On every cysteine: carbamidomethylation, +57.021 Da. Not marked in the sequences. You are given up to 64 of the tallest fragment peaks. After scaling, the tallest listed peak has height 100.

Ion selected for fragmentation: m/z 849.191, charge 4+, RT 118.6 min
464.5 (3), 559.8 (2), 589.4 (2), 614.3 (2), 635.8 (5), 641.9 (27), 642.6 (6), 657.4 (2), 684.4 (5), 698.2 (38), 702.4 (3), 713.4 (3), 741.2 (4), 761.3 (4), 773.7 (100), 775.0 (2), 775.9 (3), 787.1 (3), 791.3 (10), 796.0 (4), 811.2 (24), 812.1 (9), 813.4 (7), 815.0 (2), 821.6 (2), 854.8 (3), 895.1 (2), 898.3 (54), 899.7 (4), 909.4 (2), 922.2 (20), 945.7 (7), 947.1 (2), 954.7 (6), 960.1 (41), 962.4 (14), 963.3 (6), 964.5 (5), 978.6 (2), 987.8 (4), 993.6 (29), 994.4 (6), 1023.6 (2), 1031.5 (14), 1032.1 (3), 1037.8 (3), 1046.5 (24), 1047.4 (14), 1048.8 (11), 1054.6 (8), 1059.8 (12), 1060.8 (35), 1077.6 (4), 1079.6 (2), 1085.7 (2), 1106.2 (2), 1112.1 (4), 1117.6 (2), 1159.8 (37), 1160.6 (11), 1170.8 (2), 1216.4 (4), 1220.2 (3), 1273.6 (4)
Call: SQSLTNAFNLPEPAPPRPSLSQ(deam)DEVKAETIR [50%]; else SQSLTNAFNLPEPAPPR(cit)PSLSQDEVKAETIR [30%]
The peaks do not settle the modification site.
Precursor neutral mass: 3392.735 Da
Fragment ions for the leading candidate: 589.4 (y5), 684.4 (b7-H2O), 698.2 (y19 3+), 702.4 (b7), 773.7 (y21 3+), 811.2 (y22 3+), 898.3 (y24 3+), 922.2 (y25 3+), 945.7 (y8), 962.4 (y17 2+), 1031.5 (y28 3+), 1046.5 (y19 2+), 1048.8 (a10), 1054.6 (y29-H2O 3+), 1059.8 (b20 2+), 1060.8 (y9), 1159.8 (y21 2+)

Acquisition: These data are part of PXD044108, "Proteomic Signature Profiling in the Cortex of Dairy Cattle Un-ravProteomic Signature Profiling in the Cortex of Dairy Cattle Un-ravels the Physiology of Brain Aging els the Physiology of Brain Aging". Species: Bos taurus. Sample conditions: material: brain cortex; health: healthy; treatment: adult (7-12 years). Protease used: trypsin. The instrument in this experiment was LTQ Orbitrap; ions were fragmented by CID. Low-resolution MS/MS; allow 0.5 m/z on fragment masses.